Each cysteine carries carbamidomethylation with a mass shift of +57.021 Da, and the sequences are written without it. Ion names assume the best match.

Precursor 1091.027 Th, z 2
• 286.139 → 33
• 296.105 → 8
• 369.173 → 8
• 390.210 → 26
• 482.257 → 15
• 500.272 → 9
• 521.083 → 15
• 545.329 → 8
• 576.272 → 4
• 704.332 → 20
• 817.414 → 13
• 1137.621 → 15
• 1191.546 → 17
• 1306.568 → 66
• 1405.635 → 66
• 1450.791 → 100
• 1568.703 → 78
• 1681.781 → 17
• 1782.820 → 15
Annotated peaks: [(390.210, "y4+"), (576.272, "y6+ +AD"), (704.332, "y7+ +Q"), (817.414, "y8+ +I"), (1191.546, "y11+ +CDV"), (1306.568, "y12+ +D"), (1405.635, "y13+ +V"), (1568.703, "y14+ +Y"), (1681.781, "y15+ +L"), (1782.820, "y16+ +T"), (286.139, "b3+ +LGD"), (500.272, "b5+ +IT"), (482.257, "b5-H2O+")]
Best hit: LGDITLYVDCDVIQADGGTR
Confidence: confident, 99%
PTMs: only the fixed ones
Chemical formula: C92H149N25O34S
Calculated monoisotopic mass: 2180.0419 Da
Cleavages seen: 11 of 19
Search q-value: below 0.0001
Source protein: Ribonuclease PH (rph, Q88C89)

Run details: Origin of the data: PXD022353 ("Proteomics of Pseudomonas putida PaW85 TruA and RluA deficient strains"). Species of origin: Pseudomonas putida KT2440. Experimental condition: strain: PaW85 (KT2440 isogenic); material: whole cells; genotype: wild type; medium: M9 glucose + casamino acids; time: mid-log phase. Digest: trypsin. Measurements were performed with LTQ Orbitrap XL as the instrument.